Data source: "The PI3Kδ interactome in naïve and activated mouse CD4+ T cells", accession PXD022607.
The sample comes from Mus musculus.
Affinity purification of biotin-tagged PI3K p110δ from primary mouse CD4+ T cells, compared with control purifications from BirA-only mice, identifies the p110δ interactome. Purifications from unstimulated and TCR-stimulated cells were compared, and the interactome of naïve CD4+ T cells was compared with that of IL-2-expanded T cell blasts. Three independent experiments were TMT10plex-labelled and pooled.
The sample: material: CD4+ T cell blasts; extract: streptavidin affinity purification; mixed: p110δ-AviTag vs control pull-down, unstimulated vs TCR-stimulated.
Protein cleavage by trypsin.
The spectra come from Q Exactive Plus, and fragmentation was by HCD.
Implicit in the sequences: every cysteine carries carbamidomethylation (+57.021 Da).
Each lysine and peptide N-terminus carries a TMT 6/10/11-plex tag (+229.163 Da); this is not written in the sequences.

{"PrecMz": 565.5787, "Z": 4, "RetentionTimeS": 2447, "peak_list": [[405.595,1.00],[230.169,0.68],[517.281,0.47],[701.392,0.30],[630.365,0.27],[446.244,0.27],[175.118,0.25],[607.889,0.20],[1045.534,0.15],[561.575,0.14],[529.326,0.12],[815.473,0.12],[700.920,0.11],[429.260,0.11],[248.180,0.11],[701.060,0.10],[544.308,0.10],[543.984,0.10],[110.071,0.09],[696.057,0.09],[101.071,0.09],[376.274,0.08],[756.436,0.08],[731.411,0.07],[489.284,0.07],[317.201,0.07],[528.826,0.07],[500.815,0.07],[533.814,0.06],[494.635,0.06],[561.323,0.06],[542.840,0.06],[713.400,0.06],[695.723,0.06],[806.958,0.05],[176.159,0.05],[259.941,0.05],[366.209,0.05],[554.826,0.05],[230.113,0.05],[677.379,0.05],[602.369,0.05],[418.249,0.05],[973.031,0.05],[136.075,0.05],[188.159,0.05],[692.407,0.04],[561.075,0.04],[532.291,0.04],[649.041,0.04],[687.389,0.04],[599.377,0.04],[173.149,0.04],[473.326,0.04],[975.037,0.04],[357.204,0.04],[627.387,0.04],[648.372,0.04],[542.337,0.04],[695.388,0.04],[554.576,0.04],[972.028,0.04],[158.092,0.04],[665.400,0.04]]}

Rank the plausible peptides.
1) SEAITQADKPNNKR, probability 99%

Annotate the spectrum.
y1 = 175.12, y5²⁺ = 429.26, y6²⁺ = 607.89, y6³⁺ = 405.60, y7²⁺ = 665.40, y8²⁺ = 700.92, y10²⁺ = 815.47, y10³⁺ = 543.98, y13³⁺ = 648.37, b1 = 317.20, b2 = 446.24, b3 = 517.28, b4 = 630.37, b5 = 731.41, b8 = 1045.53, y1-NH3 = 158.09, y6-NH3²⁺ = 599.38, y8-NH3²⁺ = 692.41, y9-NH3²⁺ = 756.44, y10-NH3²⁺ = 806.96, b5-H2O = 713.40, a2 = 418.25, a3 = 489.28, a4 = 602.37, p-H2O⁴⁺ = 561.08, p-NH3⁴⁺ = 561.32, internal TQ = 230.11, imm(Q) = 101.07, tag ion = 230.17, p-NH3⁴⁺ M+1 = 561.58

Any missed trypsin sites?
The count is 1, after K13.